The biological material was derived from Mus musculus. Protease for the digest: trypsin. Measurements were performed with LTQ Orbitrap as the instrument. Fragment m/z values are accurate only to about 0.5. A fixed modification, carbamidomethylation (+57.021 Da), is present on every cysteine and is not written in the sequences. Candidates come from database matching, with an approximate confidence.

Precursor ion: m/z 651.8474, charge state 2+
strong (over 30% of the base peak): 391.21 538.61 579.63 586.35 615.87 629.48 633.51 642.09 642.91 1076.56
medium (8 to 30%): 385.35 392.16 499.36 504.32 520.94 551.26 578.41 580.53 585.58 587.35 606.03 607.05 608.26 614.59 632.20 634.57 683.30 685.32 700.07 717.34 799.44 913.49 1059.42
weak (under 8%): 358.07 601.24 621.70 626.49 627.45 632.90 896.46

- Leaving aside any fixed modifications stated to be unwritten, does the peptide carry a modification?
  Yes, the peptide has a heavy SILAC label on R11.

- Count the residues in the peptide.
  11 amino acid residues.

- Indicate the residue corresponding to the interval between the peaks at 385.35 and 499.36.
  Difference 114.01, in line with asparagine (N) (residue mass 114.04).

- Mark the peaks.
  385.35,y(3)
499.36,y(4)
586.35,y(5)
685.32,y(6)
799.44,y(7)
913.49,y(8)
1076.56,y(9)
538.61,y(9)++
504.32,b(4)
717.34,b(6)
896.46,y(8)-NH3
1059.42,y(9)-NH3
601.24,b(5)-NH3
642.91,p-H2O++
587.35,y(5) M+1

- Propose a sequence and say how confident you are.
  LLYNNVSNFGR(+6)
How sure: 0.99
Other contenders: none

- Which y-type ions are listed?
  y3, y4, y5, y6, y7, y8 and y9.

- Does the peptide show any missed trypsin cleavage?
  There are none.